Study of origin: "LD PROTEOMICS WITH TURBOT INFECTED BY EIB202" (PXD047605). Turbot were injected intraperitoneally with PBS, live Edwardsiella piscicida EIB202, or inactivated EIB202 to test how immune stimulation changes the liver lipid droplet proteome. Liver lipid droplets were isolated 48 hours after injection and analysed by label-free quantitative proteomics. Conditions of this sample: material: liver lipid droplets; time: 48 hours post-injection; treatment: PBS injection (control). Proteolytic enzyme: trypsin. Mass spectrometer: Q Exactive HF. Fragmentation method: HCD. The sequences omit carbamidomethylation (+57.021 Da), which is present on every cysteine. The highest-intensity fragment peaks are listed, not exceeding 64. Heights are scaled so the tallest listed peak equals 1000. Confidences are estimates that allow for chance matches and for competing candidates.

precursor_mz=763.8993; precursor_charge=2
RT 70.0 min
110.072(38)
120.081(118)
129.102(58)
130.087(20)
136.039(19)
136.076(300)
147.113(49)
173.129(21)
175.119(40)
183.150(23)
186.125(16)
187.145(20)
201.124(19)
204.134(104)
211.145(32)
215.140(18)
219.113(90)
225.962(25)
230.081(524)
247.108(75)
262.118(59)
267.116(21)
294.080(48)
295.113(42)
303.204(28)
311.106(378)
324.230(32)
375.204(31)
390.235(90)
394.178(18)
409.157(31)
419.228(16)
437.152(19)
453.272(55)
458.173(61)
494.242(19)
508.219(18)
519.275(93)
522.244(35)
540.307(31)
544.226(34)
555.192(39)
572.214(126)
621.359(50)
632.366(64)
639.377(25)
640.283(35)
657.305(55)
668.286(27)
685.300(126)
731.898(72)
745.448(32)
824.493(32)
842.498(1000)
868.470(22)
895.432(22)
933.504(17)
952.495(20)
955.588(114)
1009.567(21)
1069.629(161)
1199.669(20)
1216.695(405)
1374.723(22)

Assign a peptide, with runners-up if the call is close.
1. YM[+15.9949]FNIPLIESVGK: high, 99%

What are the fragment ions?
120.081,F immonium
129.102,y1-H2O
130.087,y1-NH3
136.076,Y immonium
147.113,y1
183.150,int(IP-CO)
186.125,y2-H2O
204.134,y2
211.145,int(IP)
247.108,b2-CH4SO
262.118,int(FN)
267.116,int(M[+15.9949]F-CO)
295.113,int(M[+15.9949]F)
303.204,y3
311.106,b2
324.230,int(IPL)
375.204,int(FNI)
390.235,y4
394.178,b3-CH4SO
409.157,int(M[+15.9949]FN)
453.272,int(PLIE)
458.173,b3
508.219,b4-CH4SO
519.275,y5
540.307,int(PLIES)
544.226,a4
555.192,b4-NH3
572.214,b4
632.366,y6
657.305,a5
668.286,b5-NH3
685.300,b5
731.898,p-CH4SO(2+)
745.448,y7
824.493,y8-H2O
842.498,y8
895.432,b7
955.588,y9
1069.629,y10
1199.669,y11-NH3
1216.695,y11

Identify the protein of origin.
Vitellogenin domain-containing protein (apoba, A0A8D3CAT6), residues 3384 to 3396 (not unique: other genes encoding it, 2).